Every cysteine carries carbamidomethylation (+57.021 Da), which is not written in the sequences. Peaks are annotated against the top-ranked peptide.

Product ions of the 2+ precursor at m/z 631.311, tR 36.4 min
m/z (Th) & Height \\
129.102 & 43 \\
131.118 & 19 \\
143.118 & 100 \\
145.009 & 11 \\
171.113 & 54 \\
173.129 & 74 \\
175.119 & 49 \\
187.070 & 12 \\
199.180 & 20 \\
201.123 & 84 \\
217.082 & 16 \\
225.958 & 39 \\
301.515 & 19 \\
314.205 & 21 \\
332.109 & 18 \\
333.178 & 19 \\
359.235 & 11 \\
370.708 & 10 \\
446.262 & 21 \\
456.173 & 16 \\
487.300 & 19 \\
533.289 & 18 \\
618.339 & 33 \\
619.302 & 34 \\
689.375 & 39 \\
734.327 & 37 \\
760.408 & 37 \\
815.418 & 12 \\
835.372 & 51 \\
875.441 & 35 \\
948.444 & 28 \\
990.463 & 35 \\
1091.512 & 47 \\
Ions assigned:
- 175.12: y1 +R
- 359.24: y3 +AL
- 487.30: y4 +Q
- 618.34: y5 +M
- 689.38: y6 +A
- 760.41: y7 +A
- 875.44: y8 +D
- 990.46: y9 +D
- 1091.51: y10 +T
- 171.11: b2 +AV
- 143.12: a2
- 173.13: int(VT-CO)
- 187.07: int(DA)
- 201.12: int(VT)
- 217.08: int(TD)
- 332.11: int(TDD)
Best match: AVTDDAAMQALR 0.90
Modifications: none | Intensity explained: 61% | Source protein: Tryptophan synthase beta chain (trpB, A0ABY6I3M5) | Location: 339-350 | Neutral mass: 1260.607 Da

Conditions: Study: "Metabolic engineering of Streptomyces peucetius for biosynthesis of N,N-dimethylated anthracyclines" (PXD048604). The sample under study is from Streptomyces peucetius subsp. caesius. enzyme=trypsin. Fragmentation: HCD; instrument: Q Exactive HF.